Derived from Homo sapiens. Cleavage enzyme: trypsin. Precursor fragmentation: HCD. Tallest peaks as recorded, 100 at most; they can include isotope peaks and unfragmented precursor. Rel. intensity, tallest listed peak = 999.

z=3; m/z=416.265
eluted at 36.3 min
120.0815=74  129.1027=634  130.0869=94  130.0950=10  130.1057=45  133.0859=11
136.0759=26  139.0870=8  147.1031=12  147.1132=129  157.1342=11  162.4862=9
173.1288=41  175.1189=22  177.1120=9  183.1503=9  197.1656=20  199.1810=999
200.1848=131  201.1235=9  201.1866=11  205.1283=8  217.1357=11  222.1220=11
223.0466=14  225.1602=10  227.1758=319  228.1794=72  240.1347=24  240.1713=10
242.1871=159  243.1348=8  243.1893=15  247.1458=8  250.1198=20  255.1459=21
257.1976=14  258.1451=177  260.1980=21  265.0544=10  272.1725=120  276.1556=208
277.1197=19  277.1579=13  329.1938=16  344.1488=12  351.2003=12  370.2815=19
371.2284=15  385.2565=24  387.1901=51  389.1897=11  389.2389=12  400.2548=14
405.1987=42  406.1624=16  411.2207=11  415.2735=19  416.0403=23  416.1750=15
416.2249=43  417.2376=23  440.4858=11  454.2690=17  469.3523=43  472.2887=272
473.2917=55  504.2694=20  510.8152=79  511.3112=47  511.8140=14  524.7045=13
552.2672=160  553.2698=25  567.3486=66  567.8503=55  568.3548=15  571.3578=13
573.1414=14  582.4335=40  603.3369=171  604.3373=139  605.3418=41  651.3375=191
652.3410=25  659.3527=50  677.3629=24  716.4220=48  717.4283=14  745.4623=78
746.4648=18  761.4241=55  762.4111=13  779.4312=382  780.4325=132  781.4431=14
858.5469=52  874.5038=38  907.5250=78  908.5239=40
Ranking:
  ILLKKVFEEK, probability 0.99
Modifications: none
Calculated mass: 1245.7697 Da
Bonds covered: 9 of 9
Species: Homo sapiens
Observed mass: 1245.773 Da
Residues the ladder does not order: none
Peaks accounted for: imm. F at 120.0815, y1-H2O at 129.1027, y1-NH3 at 130.0869, y1-H2O M+1 at 130.1057, y1 at 147.1132, a2 at 199.1810, a2 M+1 at 200.1848, a2 M+2 at 201.1866, b2 at 227.1758, b2 M+1 at 228.1794, LK internal at 242.1871, LK internal M+1 at 243.1893, VF internal at 247.1458, KK internal at 257.1976, y2-H2O at 258.1451, y2 at 276.1556, FE internal at 277.1197, y2 M+1 at 277.1579, LKK internal at 370.2815, y3-H2O at 387.1901, y3 at 405.1987, FEE internal at 406.1624, y7^2 at 454.2690, LKKV internal at 469.3523, y4 at 552.2672, y4 M+1 at 553.2698, y9^2 at 567.3486, y9^2 M+1 at 567.8503, y9^2 M+2 at 568.3548, y5 at 651.3375, y5 M+1 at 652.3410, y6-H2O at 761.4241, y6-NH3 at 762.4111, y6 at 779.4312, y6 M+1 at 780.4325, y7 at 907.5250, y7 M+1 at 908.5239